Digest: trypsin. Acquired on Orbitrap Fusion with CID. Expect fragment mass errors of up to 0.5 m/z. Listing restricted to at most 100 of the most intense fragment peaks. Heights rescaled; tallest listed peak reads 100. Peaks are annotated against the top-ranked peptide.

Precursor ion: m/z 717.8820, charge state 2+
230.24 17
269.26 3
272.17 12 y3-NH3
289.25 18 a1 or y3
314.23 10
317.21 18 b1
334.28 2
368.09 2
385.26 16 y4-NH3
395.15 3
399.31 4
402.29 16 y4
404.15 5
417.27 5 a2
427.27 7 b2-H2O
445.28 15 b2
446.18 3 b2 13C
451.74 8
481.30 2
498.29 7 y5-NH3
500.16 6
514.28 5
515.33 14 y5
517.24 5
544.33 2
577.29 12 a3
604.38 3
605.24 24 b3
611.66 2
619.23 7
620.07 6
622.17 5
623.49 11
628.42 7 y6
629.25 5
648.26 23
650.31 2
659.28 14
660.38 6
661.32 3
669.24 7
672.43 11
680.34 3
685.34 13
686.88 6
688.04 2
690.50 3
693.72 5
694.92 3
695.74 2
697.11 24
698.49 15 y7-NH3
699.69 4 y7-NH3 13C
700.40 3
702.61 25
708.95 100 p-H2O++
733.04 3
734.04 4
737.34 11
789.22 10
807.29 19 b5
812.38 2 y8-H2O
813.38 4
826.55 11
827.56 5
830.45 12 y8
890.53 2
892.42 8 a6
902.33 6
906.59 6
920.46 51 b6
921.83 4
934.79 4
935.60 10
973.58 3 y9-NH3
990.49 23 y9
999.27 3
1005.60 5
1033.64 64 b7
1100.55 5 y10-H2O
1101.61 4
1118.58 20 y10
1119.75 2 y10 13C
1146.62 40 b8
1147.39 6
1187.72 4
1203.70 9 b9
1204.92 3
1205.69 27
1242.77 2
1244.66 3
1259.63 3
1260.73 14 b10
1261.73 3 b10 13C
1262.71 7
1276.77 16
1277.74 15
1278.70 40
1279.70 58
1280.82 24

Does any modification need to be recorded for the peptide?
Yes, as follows: a TMT 6/10/11-plex tag on the N-terminus and carbamidomethylation on C3.

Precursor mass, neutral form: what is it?
1433.749 Da, which is the difference m/z − 1.00728 multiplied by 2.

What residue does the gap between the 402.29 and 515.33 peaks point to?
gap=113.04; residue=leucine or isoleucine (L/I); residue mass=113.08

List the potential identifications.
(tmt)-SQC(cam)DSLLIGGR (prob. 0.99)

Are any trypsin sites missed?
It has none.